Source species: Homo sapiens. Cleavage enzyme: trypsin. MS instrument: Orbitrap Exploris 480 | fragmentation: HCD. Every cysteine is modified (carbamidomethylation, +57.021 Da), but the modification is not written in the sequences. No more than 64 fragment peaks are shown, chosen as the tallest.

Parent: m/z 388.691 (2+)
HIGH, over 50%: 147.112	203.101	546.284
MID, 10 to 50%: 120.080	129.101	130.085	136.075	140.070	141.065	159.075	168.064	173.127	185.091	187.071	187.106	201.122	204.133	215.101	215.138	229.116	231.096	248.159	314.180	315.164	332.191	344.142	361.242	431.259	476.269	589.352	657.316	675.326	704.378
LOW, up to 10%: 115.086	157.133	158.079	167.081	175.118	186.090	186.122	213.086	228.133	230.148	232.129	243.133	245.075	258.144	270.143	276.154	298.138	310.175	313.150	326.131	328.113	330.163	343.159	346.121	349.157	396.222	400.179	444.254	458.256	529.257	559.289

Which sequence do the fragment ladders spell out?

The 2+ precursor at m/z 388.691 corresponds to a neutral mass of 775.367 Da.

y ions in order from the C-terminus, measured from water plus a proton (19.018):
y1 147.112: +128.094 = K
y2 204.133: +57.021 = G
y3 332.191: +128.058 = Q
y4 431.259: +99.068 = V
y5 546.284: +115.025 = D
y6 675.326: +129.042 = E
Last y ion to whole peptide (MH+): 101.05 = T

b ladder as read from the N-terminus, with a proton (1.007) as the base:
b2 231.096: +230.089 = a gap that fits E + T (order open)
b3 346.121: +115.025 = D

The matched peptide is TEDVQGK, calculated mass 775.371 Da.

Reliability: 99%
Identified fragments: a2 at 203.10 | y5 at 546.28 | y1 at 147.11 | y2 at 204.13 | y3-NH3 at 315.16 | y1-H2O at 129.10 | y3 at 332.19 | y6 at 675.33 | y3-H2O at 314.18 | b2 at 231.10 | y4 at 431.26 | y1-NH3 at 130.09 | y2-NH3 at 187.11 | EDV internal at 344.14 | DV internal at 215.10 | y6-H2O at 657.32 | b3 at 346.12 | DVQ internal at 343.16 | ED internal at 245.08 | y2-H2O at 186.12 | y5-NH3 at 529.26 | EDV-H2O internal at 326.13 | b2-H2O at 213.09 | VQ internal at 228.13 | DVQG internal at 400.18 | b3-H2O at 328.11